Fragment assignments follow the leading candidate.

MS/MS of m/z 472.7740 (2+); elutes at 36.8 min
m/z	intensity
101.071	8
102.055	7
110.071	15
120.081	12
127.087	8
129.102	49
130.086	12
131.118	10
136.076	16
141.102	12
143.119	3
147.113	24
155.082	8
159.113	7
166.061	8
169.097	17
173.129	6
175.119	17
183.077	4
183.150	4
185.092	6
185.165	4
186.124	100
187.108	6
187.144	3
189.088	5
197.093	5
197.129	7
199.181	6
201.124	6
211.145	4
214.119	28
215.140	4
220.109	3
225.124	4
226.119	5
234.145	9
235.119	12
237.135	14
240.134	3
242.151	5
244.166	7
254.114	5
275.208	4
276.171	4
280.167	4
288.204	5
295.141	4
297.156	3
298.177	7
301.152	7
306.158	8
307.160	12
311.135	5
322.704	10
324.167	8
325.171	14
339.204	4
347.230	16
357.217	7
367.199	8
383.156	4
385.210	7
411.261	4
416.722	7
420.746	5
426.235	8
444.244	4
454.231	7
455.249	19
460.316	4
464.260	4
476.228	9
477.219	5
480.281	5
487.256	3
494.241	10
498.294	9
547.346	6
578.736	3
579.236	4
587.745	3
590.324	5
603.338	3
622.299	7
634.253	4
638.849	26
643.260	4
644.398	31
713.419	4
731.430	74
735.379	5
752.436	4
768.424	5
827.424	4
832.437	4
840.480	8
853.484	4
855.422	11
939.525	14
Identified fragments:
* 147.113 = y1 +K
* 234.145 = y2 +S
* 347.230 = y3 +L
* 460.316 = y4 +I
* 547.346 = y5 +S
* 644.398 = y6 +P
* 322.704 = y6^2
* 731.430 = y7 +S
* 214.119 = b2 +NV
* 301.152 = b3 +S
* 129.102 = y1-H2O
* 130.086 = y1-NH3
* 713.419 = y7-H2O
* 357.217 = y7-H2O^2
* 197.093 = b2-NH3
* 186.124 = a2
* 464.260 = p-NH3^2
* 280.167 = int. PSI-H2O
* 298.177 = int. PSI
* 385.210 = int. SPSI
* 411.261 = int. PSIL
* 498.294 = int. PSILS
Peptide call: NVSPSILSK
Probability: 0.99
PTMs: none
Molecular formula: C41H73N11O14
Error: -0.4 ppm
Backbone bonds with an ion: 7 of 8
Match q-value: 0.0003
Protein's organism: Mus musculus
Residues the ladder does not order: N1-V2

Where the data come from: The biological material was derived from Mus musculus. Experimental condition: material: placental extracellular vesicles; time: embryonic day 10.5; extract: size exclusion chromatography EVs, gel band. Proteins were digested with trypsin. The mass spectrometer was Orbitrap Fusion.